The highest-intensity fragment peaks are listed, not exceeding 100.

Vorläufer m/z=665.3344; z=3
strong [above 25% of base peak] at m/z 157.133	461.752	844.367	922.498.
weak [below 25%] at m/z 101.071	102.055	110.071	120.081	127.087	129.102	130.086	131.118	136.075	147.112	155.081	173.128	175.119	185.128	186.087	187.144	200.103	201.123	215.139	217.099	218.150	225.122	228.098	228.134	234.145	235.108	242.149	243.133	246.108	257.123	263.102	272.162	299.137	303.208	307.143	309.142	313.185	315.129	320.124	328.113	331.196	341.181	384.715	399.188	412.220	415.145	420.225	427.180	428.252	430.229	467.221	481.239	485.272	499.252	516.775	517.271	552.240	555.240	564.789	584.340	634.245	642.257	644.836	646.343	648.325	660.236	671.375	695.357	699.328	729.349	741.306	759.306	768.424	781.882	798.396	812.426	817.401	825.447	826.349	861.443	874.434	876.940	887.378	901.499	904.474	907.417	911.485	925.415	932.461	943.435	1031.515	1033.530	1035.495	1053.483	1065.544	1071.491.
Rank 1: ALSGTSPDDVQPGPSVGPPSK picked at isotope +1 [fairly confident, 90%]
Calculated mass: 1991.9800 Da
Cleavages seen: 15 of 20
Species: Homo sapiens
Annotation:
101.07: immonium Q
127.09: internal PG-CO
129.10: y1-H2O
130.09: y1-NH3
147.11: y1
155.08: internal PG
157.13: a2
173.13: internal LS-CO
185.13: b2
201.12: internal LS
228.10: internal SGT-H2O
228.13: internal VQ
234.15: y2
246.11: internal SGT
272.16: b3
313.19: y3-H2O
328.11: internal PDD
331.20: y3
341.18: internal GPSV
384.72: y8^2
412.22: b5-H2O
415.15: internal SPDD
427.18: internal PDDV
428.25: y4
430.23: b5
461.75: y10^2
485.27: y5
499.25: b6-H2O
516.78: y11-H2O^2
555.24: internal PDDVQ
584.34: y6
671.38: y7
768.42: y8
825.45: y9
844.37: b9
922.50: y10
943.44: b10
1033.53: y11-NH3
1053.48: b11-H2O
1071.49: b11

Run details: This one is from Homo sapiens. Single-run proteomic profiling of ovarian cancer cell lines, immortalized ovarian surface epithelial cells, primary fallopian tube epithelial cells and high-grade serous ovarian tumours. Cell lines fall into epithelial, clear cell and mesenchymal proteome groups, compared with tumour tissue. The digestion used trypsin. Note that fragmentation was by HCD.